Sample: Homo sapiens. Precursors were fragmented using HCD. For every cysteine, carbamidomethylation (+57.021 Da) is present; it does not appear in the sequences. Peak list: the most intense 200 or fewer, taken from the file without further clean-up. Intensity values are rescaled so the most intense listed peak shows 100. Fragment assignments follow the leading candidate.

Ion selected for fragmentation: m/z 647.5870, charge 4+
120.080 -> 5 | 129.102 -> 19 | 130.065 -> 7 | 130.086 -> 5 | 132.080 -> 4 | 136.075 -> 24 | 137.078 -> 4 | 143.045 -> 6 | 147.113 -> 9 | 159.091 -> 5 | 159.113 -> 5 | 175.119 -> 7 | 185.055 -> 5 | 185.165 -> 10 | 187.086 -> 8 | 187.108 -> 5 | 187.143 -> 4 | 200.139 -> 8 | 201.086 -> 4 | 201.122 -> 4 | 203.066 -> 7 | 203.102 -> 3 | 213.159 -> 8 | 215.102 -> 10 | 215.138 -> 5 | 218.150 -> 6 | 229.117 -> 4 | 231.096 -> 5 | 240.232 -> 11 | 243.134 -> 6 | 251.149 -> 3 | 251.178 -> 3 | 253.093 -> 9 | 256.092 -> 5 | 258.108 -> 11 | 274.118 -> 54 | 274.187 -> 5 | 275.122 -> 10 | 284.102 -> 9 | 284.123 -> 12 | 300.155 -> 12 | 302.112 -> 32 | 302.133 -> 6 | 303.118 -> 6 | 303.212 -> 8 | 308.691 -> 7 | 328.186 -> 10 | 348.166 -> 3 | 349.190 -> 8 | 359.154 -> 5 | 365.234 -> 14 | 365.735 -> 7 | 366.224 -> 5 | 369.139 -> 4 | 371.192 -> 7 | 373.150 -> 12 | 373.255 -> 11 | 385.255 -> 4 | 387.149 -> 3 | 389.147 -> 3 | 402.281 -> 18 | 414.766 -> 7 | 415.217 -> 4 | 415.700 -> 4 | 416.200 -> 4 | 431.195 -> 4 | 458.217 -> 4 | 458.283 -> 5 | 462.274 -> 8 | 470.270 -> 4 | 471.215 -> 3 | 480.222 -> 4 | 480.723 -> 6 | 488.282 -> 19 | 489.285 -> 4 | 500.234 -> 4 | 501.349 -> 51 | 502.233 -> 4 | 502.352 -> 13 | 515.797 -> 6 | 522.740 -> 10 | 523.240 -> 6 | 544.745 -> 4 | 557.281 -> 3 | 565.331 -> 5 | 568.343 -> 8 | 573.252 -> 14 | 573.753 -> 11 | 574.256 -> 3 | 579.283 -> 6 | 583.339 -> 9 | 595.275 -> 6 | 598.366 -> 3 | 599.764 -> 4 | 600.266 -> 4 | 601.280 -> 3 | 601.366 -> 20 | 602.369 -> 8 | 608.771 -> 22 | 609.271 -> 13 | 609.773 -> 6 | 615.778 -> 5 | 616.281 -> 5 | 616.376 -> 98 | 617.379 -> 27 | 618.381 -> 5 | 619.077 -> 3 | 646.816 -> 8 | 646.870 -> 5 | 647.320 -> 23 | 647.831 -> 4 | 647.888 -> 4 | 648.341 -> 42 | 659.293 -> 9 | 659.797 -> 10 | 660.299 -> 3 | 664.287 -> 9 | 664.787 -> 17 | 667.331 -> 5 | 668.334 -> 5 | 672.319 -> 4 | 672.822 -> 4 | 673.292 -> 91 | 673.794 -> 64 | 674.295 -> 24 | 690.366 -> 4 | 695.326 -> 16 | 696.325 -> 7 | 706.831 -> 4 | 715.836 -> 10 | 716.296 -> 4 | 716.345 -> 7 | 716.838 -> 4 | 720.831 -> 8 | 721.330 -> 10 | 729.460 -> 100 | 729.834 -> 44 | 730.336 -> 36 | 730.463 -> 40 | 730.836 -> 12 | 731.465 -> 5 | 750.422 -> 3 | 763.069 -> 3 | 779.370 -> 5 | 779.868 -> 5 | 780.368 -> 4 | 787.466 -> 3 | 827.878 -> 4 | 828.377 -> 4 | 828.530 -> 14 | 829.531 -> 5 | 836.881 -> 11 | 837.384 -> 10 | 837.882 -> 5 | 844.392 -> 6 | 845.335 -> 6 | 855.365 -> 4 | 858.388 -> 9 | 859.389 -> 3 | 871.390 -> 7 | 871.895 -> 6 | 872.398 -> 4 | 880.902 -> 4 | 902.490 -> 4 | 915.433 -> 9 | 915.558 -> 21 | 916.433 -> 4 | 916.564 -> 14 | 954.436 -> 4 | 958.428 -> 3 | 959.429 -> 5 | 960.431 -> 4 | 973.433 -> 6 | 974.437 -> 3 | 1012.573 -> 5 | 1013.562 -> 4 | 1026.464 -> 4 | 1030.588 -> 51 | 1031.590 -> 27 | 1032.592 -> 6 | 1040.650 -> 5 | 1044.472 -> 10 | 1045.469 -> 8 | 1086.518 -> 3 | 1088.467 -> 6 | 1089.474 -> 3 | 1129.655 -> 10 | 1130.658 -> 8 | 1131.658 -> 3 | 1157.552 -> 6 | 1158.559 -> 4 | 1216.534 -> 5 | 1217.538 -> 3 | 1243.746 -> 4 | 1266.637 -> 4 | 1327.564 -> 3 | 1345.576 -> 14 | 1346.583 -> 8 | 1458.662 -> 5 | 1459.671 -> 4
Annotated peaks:
147.11,y(1) +K
303.21,y(2) +R
402.28,y(3) +V
501.35,y(4) +V
251.18,y(4)++
616.38,y(5) +D
308.69,y(5)++
729.46,y(6) +L
365.23,y(6)++
828.53,y(7) +V
414.77,y(7)++
915.56,y(8) +S
458.28,y(8)++
1030.59,y(9) +D
515.80,y(9)++
1129.66,y(10) +V
565.33,y(10)++
750.42,y(14)++
302.11,b(2) +N[Deamidated]W
373.15,b(3) +A
695.33,b(6) +KGH
348.17,b(6)++
858.39,b(7) +Y
959.43,b(8) +T
480.22,b(8)++
1088.47,b(9) +E
544.75,b(9)++
573.25,b(10)++ +G
1216.53,b(11) +A
608.77,b(11)++
1345.58,b(12) +E
673.29,b(12)++
1458.66,b(13) +L
729.83,b(13)++
779.37,b(14)++ +V
836.88,b(15)++ +D
129.10,y(1)-H2O
130.09,y(1)-NH3
385.26,y(3)-NH3
598.37,y(5)-H2O
1012.57,y(9)-H2O
1013.56,y(9)-NH3
284.10,b(2)-H2O
471.22,b(8)-H2O++
599.76,b(11)-H2O++
1327.56,b(12)-H2O
664.29,b(12)-H2O++
720.83,b(13)-H2O++
827.88,b(15)-H2O++
871.39,b(16)-H2O++
274.12,a(2)
667.33,a(6)
159.11,int SV-CO
185.06,int DS-H2O
185.17,int LV-CO
187.11,int SV
200.14,int AK
201.09,int AE
201.12,int LD-CO
203.07,int DS
203.10,int TE-CO
213.16,int LV
215.10,int VD
215.14,int EL-CO
229.12,int LD
231.10,int TE
243.13,int EL
258.11,int EGA
284.12,int VDS-H2O
302.13,int VDS
328.19,int LVD
359.15,int TEGA
371.19,int GAEL
387.15,int EGAE
415.22,int LVDS
470.27,int DVVR
136.08,immonium Y
159.09,immonium W
137.08,immonium Y M+1
275.12,a(2) M+1
303.12,b(2) M+1
365.74,y(6)++ M+1
502.35,y(4) M+1
573.75,b(10)++ M+1
574.26,b(10)++ M+2
600.27,b(11)-H2O++ M+1
609.27,b(11)++ M+1
609.77,b(11)++ M+2
617.38,y(5) M+1
618.38,y(5) M+2
673.79,b(12)++ M+1
674.30,b(12)++ M+2
696.33,b(6) M+1
721.33,b(13)-H2O++ M+1
730.34,b(13)++ M+1
730.46,y(6) M+1
730.84,b(13)++ M+2
731.47,y(6) M+2
779.87,b(14)++ M+1
780.37,b(14)++ M+2
828.38,b(15)-H2O++ M+1
829.53,y(7) M+1
837.38,b(15)++ M+1
837.88,b(15)++ M+2
859.39,b(7) M+1
871.90,b(16)-H2O++ M+1
872.40,b(16)-H2O++ M+2
916.56,y(8) M+1
960.43,b(8) M+1
1031.59,y(9) M+1
1032.59,y(9) M+2
1089.47,b(9) M+1
1130.66,y(10) M+1
1131.66,y(10) M+2
1217.54,b(11) M+1
1346.58,b(12) M+1
1459.67,b(13) M+1
Potential peptides:
- N[Deamidated]WAKGHYTEGAELVDSVLDVVRK: 99%
Mods: deamidation on N1; Chemical formula: C115H179N31O37; Calculated monoisotopic mass: 2586.3078 Da; Precursor error: +4.3 ppm; Cleavages seen: 19 of 22; Observed mass: 2586.319 Da; Order not shown by the fragments: N1-W2, K4-H6